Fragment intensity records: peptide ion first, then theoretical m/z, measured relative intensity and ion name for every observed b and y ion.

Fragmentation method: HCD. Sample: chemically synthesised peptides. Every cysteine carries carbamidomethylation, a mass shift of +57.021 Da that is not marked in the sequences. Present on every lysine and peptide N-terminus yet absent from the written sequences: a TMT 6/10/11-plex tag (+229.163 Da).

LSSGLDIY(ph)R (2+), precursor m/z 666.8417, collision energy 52
175.119 100 y1
343.254 34 b1
418.149 17 y2
430.286 25 b2
517.318 16 b3
531.233 47 y3
574.340 48 b4
646.260 4 y4
687.424 9 b5
759.344 2 y5
802.451 28 b6
816.365 2 y6

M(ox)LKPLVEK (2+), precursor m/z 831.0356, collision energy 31
376.276 43 y1
377.206 11 b1
490.290 8 b2
505.318 21 y2
578.880 3 b6²⁺
586.394 11 y6²⁺
604.387 9 y3
642.936 18 y7²⁺
717.471 3 y4
814.524 100 y5
847.548 45 b3
1057.684 4 b5
1156.753 9 b6
1171.781 12 y6
1284.865 12 y7
1285.795 15 b7

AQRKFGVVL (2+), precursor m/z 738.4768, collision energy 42
132.102 3 y1
231.170 15 y2
301.207 48 b1
429.266 31 b2
446.297 10 y6²⁺
471.816 10 b4²⁺
524.347 6 y7²⁺
545.350 17 b5²⁺
573.861 100 b6²⁺
585.367 50 b3
588.377 13 y8²⁺
623.395 65 b7²⁺
672.929 20 b8²⁺
891.586 14 y6
1047.688 6 y7
1146.715 8 b6
1175.746 5 y8
1245.783 4 b7

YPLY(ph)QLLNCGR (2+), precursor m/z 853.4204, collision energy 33
175.119 7 y1
232.140 5 y2
392.171 7 y3
393.234 100 b1
506.214 12 y4
603.370 5 b3
619.298 7 y5
657.307 16 y10²⁺
732.382 4 y6
846.400 5 b4
860.441 3 y7
974.459 5 b5
1087.543 7 b6
1103.470 4 y8
1200.627 8 b7
1313.607 68 y10
1531.722 3 b10

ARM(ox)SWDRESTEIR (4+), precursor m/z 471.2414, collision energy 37
175.119 51 y1
229.158 22 b2²⁺
259.650 2 y4²⁺
288.203 100 y2
301.207 10 b1
383.533 1 b7³⁺
417.246 22 y3
439.231 2 b5²⁺
445.738 41 y7²⁺
457.308 1 b2
489.240 2 b10³⁺
496.745 7 b6²⁺
503.252 19 y8²⁺
518.293 23 y4
532.254 7 b11³⁺
596.291 54 y9²⁺
605.325 25 y5
639.807 31 y10²⁺
734.368 15 y6

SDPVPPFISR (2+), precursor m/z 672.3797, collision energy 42
175.119 28 y1
262.151 8 y2
317.202 21 b1
358.708 2 y6²⁺
375.235 5 y3
432.229 100 b2
522.303 2 y4
529.282 21 b3
619.356 6 y5
628.350 44 b4
716.409 26 y6
725.403 1 b5
815.477 1 y7
912.530 59 y8
969.524 2 b7

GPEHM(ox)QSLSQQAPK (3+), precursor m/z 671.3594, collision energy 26
237.168 5 y2²⁺
272.686 1 y3²⁺
325.677 4 b4²⁺
376.276 6 y1
399.194 6 b5²⁺
400.745 2 y5²⁺
463.224 16 b6²⁺
473.328 100 y2
506.740 21 b7²⁺
513.287 3 b3
544.366 40 y3
563.282 16 b8²⁺
606.798 15 b9²⁺
650.346 38 b4
681.866 3 y10²⁺
734.856 54 b11²⁺
770.375 63 b12²⁺
797.381 4 b5
800.483 10 y5
887.515 24 y6
925.440 2 b6
1000.599 6 y7
1012.472 2 b7
1087.631 5 y8
1125.556 4 b8
1212.588 3 b9
1215.689 2 y9
1340.647 1 b10

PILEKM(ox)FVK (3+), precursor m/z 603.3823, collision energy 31
376.276 92 y1
440.307 57 b2
475.344 48 y2
520.349 73 b5²⁺
553.391 36 b3
563.857 84 y5²⁺
593.867 51 b6²⁺
622.413 59 y3
628.378 48 y6²⁺
667.401 30 b7²⁺
682.434 60 b4
684.920 100 y7²⁺
716.936 54 b8²⁺
741.462 25 y8²⁺
769.448 17 y4